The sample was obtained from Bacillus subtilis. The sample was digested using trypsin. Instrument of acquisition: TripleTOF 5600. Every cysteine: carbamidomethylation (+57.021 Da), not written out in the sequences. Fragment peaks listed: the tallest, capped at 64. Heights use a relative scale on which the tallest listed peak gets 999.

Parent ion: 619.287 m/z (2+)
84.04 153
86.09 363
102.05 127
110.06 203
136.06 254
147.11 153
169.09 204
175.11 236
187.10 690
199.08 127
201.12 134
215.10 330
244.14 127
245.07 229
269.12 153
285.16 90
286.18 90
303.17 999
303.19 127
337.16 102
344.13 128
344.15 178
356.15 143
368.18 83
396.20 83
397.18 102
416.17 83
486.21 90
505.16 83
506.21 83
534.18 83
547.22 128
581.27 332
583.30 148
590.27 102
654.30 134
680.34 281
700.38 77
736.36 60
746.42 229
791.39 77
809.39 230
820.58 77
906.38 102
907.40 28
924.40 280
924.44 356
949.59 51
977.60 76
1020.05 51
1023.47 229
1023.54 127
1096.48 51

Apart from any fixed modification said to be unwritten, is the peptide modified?
No, none to report.

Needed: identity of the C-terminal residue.
R, that is, arginine.

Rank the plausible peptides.
* DVVDEVYDQR, 99%

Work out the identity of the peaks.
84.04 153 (?)
86.09 363 (?)
102.05 127 (?)
110.06 203 (?)
136.06 254 (?)
147.11 153 (?)
169.09 204 (?)
175.11 236 (?)
187.10 690 (?)
199.08 127 (?)
201.12 134 (?)
215.10 330 (?)
244.14 127 (?)
245.07 229 (?)
269.12 153 (?)
285.16 90 (?)
286.18 90 (a3)
303.17 999 (y2)
303.19 127 (?)
337.16 102 (?)
344.13 128 (?)
344.15 178 (?)
356.15 143 (?)
368.18 83 (?)
396.20 83 (?)
397.18 102 (?)
416.17 83 (?)
486.21 90 (?)
505.16 83 (?)
506.21 83 (?)
534.18 83 (?)
547.22 128 (?)
581.27 332 (y4)
583.30 148 (?)
590.27 102 (?)
654.30 134 (?)
680.34 281 (y5)
700.38 77 (?)
736.36 60 (?)
746.42 229 (?)
791.39 77 (?)
809.39 230 (y6)
820.58 77 (?)
906.38 102 (y7-H2O)
907.40 28 (?)
924.40 280 (y7)
924.44 356 (?)
949.59 51 (?)
977.60 76 (?)
1020.05 51 (?)
1023.47 229 (y8)
1023.54 127 (?)
1096.48 51 (?)

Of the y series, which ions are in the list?
y2, y4, y5, y6, y7 and y8.

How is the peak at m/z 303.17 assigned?
Peak m/z 303.17 -> y2: the last 2 residues (QR), charge 1+.